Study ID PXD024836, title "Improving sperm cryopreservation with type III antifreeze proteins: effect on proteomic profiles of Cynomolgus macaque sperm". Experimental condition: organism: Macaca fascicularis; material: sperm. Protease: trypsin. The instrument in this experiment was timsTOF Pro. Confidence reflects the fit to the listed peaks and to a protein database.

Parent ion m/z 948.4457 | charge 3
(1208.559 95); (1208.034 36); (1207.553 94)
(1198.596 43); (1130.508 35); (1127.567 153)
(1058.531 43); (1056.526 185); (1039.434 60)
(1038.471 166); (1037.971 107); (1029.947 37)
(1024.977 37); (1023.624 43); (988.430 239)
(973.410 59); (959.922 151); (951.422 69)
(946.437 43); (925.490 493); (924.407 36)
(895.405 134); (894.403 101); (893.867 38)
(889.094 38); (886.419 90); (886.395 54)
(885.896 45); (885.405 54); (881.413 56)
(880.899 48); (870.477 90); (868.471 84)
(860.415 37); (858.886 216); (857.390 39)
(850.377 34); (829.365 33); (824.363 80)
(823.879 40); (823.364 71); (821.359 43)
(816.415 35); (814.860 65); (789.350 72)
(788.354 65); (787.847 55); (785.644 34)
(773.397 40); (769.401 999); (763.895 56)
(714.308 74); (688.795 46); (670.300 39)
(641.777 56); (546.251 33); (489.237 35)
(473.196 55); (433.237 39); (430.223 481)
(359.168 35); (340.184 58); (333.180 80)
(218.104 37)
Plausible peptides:
- TPHC(cam)FLTDQGAAQFAAAMGVPEIPGEK (prob. 0.90)
Modifications: carbamidomethylation on C4 | Theoretical neutral mass: 2842.3418 Da | Precursor error: -9.3 ppm | Explained intensity: 70% | Bonds covered: 10 of 26 | Stretches of unproven order: T1-T7, D8-Q13, P21-I23, P24-K27
Labelled peaks: 430.223 [y4]; 769.401 [y7]; 868.471 [y8]; 925.490 [y9]; 1056.526 [y10]; 1127.567 [y11]; 1198.596 [y12]; 857.390 [b7]; 714.308 [b13(2+)]; 787.847 [b14(2+)]; 823.364 [b15(2+)]; 858.886 [b16(2+)]; 894.403 [b17(2+)]; 959.922 [b18(2+)]; 988.430 [b19(2+)]; 1037.971 [b20(2+)]; 1207.553 [b23(2+)]; 641.777 [b12-NH3(2+)]; 814.860 [b15-NH3(2+)]; 850.377 [b16-NH3(2+)]; 885.405 [b17-H2O(2+)]; 885.896 [b17-NH3(2+)]; 951.422 [b18-NH3(2+)]; 340.184 [int PEI]; 359.168 [int AMGV]; 788.354 [b14(2+) isotope]; 886.395 [b17-NH3(2+) isotope]; 1038.471 [b20(2+) isotope]